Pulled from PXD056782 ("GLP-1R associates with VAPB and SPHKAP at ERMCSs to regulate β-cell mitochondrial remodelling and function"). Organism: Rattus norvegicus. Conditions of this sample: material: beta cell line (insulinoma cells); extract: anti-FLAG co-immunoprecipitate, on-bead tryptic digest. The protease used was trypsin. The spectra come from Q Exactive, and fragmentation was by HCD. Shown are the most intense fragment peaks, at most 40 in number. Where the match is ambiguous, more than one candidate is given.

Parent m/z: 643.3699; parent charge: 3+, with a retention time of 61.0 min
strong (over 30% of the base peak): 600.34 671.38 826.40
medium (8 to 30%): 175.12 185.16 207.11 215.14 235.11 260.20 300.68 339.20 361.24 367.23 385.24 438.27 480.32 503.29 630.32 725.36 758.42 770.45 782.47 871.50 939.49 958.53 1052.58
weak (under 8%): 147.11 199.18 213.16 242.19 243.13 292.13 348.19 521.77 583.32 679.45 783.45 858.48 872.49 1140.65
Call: VIKPLQYQSTVAPGTVAR
Estimated confidence: 99%
Theoretical neutral mass: 1927.0891 Da
Backbone bonds with an ion: 9 of 17
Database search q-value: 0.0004
Protein: Nucleolar GTP-binding protein 2 (Gnl2, F7ENI9)
Organism: Rattus norvegicus
Assignments: 175.12 y1; 503.29 y5; 600.34 y6; 300.68 y6^2+; 671.38 y7; 770.45 y8; 871.50 y9; 958.53 y10; 858.48 y16^2+; 213.16 b2; 679.45 b6; 583.32 y6-NH3; 1140.65 b10-H2O; 185.16 a2; 242.19 int. IK; 292.13 int. QY; 339.20 int. PLQ; 630.32 int. PLQYQ